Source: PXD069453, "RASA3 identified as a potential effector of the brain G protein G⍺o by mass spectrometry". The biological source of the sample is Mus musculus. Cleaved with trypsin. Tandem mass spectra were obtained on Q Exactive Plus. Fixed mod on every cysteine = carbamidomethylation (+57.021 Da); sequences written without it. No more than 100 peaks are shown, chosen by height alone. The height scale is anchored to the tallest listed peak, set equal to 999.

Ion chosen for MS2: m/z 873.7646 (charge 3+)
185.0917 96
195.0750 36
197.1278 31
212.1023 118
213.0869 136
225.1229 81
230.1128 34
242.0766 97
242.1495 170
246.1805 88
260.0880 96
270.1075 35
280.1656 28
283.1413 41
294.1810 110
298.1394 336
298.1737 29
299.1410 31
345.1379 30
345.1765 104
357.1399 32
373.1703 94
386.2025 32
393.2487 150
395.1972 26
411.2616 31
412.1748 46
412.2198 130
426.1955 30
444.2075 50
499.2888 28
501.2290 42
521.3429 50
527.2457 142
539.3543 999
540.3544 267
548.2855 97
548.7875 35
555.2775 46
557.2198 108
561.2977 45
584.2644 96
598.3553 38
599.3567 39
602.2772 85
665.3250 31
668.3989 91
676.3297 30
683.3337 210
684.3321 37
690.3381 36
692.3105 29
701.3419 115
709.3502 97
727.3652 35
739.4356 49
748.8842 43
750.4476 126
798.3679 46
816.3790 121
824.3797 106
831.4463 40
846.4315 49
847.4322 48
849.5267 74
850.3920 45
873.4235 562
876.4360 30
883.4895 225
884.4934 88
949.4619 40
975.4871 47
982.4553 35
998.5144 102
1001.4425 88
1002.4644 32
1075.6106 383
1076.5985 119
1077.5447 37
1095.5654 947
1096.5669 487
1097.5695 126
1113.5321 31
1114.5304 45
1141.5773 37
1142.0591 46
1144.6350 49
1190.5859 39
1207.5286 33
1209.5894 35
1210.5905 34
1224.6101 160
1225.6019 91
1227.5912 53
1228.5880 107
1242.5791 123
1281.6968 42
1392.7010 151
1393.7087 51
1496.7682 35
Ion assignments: 539.3543: y5, 1095.5654: y11, 1096.5669: y11 iso1, 298.1394: internal-PAE, 540.3544: y5 iso1, 883.4895: y9, 683.3337: b7-H2O, 242.1495: internal-IQ, 1224.6101: y12, 1392.7010: y14, 393.2487: internal-PPVV, 213.0869: internal-DP, 412.2198: internal-PSIN, 1097.5695: y11 iso2, 816.3790: b8, 212.1023: internal-NP, 701.3419: b7, 294.1810: internal-PPV, 557.2198: internal-PDGSAE, 345.1765: a4, 998.5144: y10, 242.0766: b3-H2O, 548.2855: y11++, 260.0880: b3, 185.0917: internal-PS, 584.2644: b6-H2O, 373.1703: b4, 668.3989: y6, 884.4934: y9 iso1, 246.1805: y2, 602.2772: b6, 1227.5912: b12, 1393.7087: y14 iso1, 444.2075: internal-QTVD, 739.4356: y7, 798.3679: b8-H2O, 501.2290: b5, 283.1413: internal-NPA, 684.3321: b7-H2O iso1, 1077.5447: y11-H2O, 982.4553: b10-H2O, 548.7875: y11++ iso1, 270.1075: internal-PDG, 1209.5894: b12-H2O, 230.1128: internal-QT, 1210.5905: b12-H2O iso1, 357.1399: internal-PDGS, 386.2025: internal-SGIQ, 1113.5321: b11, 299.1410: internal-PAE iso1, 197.1278: internal-PV, 345.1379: internal-GSAE, 298.1737: internal-PSI, 280.1656: internal-PSI-H2O
Rank 1: DSGIQTVDPSINPAEPDGSAEPPVVK, 99%
Modified residues: none; Molecular formula: C112H179N29O43; Bonds covered: 16 of 25; Protein match: Pannexin-2 (Panx2, Q6IMP4); Location: 400-425; Species: Mus musculus